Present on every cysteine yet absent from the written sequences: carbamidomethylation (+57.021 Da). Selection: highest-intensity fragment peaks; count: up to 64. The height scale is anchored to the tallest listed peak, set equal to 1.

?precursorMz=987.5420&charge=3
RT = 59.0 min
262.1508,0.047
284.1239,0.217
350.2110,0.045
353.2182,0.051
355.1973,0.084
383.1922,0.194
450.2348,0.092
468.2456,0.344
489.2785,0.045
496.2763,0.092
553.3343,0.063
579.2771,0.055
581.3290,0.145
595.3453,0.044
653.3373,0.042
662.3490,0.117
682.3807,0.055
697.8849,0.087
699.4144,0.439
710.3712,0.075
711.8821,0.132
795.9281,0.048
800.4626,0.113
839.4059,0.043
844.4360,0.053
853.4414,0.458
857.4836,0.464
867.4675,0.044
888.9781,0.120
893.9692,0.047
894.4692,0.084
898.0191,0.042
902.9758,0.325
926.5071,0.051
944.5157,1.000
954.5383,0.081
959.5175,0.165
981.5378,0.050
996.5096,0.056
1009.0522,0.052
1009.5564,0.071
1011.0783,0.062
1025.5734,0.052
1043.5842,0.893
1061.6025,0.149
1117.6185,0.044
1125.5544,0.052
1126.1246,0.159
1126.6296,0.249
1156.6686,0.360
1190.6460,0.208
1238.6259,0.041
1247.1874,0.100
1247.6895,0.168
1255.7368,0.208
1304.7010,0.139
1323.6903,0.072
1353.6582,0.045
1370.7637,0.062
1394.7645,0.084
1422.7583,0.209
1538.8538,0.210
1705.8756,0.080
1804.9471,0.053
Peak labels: y9 = 944.5157; y10 = 1043.5842; y8 = 857.4836; b15^2+ = 853.4414; y6 = 699.4144; y11 = 1156.6686; b4 = 468.2456; b16^2+ = 902.9758; y21^2+ isotope = 1126.6296; internal PAD = 284.1239; y15 = 1538.8538; b12 = 1422.7583; y12 = 1255.7368; y22^2+ = 1190.6460; internal VPAD = 383.1922; y23^2+ isotope = 1247.6895; b17^2+ = 959.5175; y21^2+ = 1126.1246; y20^2+ = 1061.6025; b5 = 581.3290; y24^2+ = 1304.7010; b12^2+ = 711.8821; b11^2+ = 662.3490; y7 = 800.4626; y23^2+ = 1247.1874; b4-H2O = 450.2348; internal PADVI = 496.2763; b16-NH3^2+ = 894.4692; a12 = 1394.7645; y18^2+ = 954.5383; b15 = 1705.8756; b6 = 710.3712; b11 = 1323.6903; b18^2+ isotope = 1009.5564; a5 = 553.3343; y19^2+ = 1011.0783; y13 = 1370.7637; a6 = 682.3807; b16 = 1804.9471; b15-H2O^2+ = 844.4360; y10-H2O = 1025.5734; b18^2+ = 1009.0522; y9-H2O = 926.5071; b3 = 353.2182; precursor-H2O^3+ = 981.5378; b14^2+ = 795.9281; y2 = 262.1508; b16-H2O^2+ = 893.9692; y6^2+ = 350.2110; y4 = 489.2785; internal PADVIV = 595.3453; y21-NH3^2+ = 1117.6185; b11-H2O^2+ = 653.3373
Putative peptide: (pyro)-QIKDLEETLNRVPADVIVSGTPINISR
P(correct): 99%
Modified residues: cyclisation to pyroglutamate on the N-terminus; Molecular formula: C129H218N36O43; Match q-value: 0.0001; Protein: CobW/HypB/UreG nucleotide-binding domain-containing protein (COPRO5265_1089, B5Y9F3); Taxon: Coprothermobacter proteolyticus; Stretches of unproven order: Q1-K3, N10-R11, P13-A14, P22-I23, N24-I25, S26-R27

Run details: Recorded for this sample: organism: SEM1b microbial consortium (Ruminiclostridium thermocellum, Coprothermobacter proteolyticus, Methanothermobacter thermautotrophicus and others); material: cells from culture; medium: spruce cellulose medium; time: 23 h. Digestion: trypsin. MS2 spectra: HCD, acquired on Q Exactive.